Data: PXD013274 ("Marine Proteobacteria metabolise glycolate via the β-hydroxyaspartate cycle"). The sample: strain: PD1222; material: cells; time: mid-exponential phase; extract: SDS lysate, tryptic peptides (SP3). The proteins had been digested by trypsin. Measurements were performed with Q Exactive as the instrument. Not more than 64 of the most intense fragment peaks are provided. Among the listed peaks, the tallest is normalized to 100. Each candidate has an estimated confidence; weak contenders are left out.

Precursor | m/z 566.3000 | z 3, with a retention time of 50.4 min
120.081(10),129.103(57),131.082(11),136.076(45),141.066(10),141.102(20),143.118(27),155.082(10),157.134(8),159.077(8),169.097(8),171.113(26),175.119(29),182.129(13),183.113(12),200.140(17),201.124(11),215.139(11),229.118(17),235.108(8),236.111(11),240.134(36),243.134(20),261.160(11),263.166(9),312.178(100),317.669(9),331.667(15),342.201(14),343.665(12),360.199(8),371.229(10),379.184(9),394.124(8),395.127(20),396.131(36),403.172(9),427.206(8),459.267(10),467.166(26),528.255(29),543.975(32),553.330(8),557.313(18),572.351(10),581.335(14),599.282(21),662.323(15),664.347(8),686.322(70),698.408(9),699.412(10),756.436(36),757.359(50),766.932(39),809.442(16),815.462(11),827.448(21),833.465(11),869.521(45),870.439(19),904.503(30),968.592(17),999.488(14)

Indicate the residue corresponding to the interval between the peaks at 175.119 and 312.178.
Observed 137.059, residue mass 137.059, matched to histidine (H).

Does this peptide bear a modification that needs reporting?
Nope.

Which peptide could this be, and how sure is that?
{"EKLEVVELASATDHR": "firm, 99%"}

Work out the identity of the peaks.
175.119 [y1] | 240.134 [b2-H2O] | 312.178 [y2] | 342.201 [internal LEV] | 343.665 [y6^2] | 371.229 [b3] | 379.184 [y7^2] | 427.206 [y3] | 528.255 [y4] | 581.335 [b5-H2O] | 599.282 [y5] | 686.322 [y6] | 698.408 [b6] | 757.359 [y7] | 809.442 [b7-H2O] | 827.448 [b7] | 870.439 [y8] | 999.488 [y9]

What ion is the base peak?
Assignment for m/z 312.178: y2, i.e. the last 2 residues (HR), charge 1+.